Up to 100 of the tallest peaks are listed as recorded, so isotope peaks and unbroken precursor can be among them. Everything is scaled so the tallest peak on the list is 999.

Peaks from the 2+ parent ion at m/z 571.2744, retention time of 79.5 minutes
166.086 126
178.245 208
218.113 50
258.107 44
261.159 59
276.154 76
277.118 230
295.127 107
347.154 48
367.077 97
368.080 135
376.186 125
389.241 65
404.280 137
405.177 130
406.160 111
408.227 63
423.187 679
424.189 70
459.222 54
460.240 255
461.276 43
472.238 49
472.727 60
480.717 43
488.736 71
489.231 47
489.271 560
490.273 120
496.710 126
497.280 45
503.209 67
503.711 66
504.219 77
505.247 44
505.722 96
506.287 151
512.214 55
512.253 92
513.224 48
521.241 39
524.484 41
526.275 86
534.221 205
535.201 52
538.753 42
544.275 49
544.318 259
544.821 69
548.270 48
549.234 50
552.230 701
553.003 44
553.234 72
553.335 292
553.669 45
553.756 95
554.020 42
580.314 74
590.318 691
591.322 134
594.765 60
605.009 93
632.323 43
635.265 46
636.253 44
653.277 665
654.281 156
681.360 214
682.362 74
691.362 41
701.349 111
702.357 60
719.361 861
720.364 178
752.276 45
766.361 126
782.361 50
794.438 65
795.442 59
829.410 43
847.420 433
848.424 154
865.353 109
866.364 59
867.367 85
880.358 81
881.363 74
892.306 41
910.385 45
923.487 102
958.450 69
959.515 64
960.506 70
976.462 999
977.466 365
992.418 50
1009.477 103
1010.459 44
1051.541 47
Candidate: FLDLTEQEF (almost certain)
Monoisotopic mass: 1140.5339 Da
Precursor mass error: +0.3 ppm
Intensity explained: 62%
Backbone bonds with an ion: 7 of 8
Order not shown by the fragments: F1-L2
Labelled peaks: y(1) (166.086) | y(2) (295.127) | y(3) (423.187) | y(4) (552.230) | y(5) (653.277) | y(6) (766.361) | b(2) (261.159) | b(3) (376.186) | b(4) (489.271) | b(5) (590.318) | b(6) (719.361) | b(7) (847.420) | b(8) (976.462) | y(2)-H2O (277.118) | y(3)-H2O (405.177) | y(3)-NH3 (406.160) | y(4)-H2O (534.221) | y(4)-NH3 (535.201) | y(5)-H2O (635.265) | y(5)-NH3 (636.253) | b(6)-H2O (701.349) | b(7)-H2O (829.410) | b(8)-H2O (958.450) | a(4) (461.276) | a(6) (691.362) | internal EQ (258.107) | internal LTEQ (472.238) | y(3) 13C (424.189) | b(4) 13C (490.273) | y(4) 13C (553.234) | b(5) 13C (591.322) | y(5) 13C (654.281) | b(6)-H2O 13C (702.357) | b(6) 13C (720.364) | b(7) 13C (848.424) | b(8) 13C (977.466)

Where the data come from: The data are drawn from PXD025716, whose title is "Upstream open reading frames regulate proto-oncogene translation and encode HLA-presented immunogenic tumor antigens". Origin (species): Homo sapiens. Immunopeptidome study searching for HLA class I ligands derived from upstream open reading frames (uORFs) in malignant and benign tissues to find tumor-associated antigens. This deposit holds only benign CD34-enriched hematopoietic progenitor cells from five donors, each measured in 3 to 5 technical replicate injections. Experimental condition: material: CD34-enriched hematopoietic progenitor cells from mobilized blood; clinical group: benign (no hematological malignancy); extract: HLA class I peptides (W6/32 immunoaffinity); method: nano-LC-MS/MS, Orbitrap Fusion Lumos, CID, positive. Protease treatment was omitted before the peptides were measured. Acquired with CID fragmentation.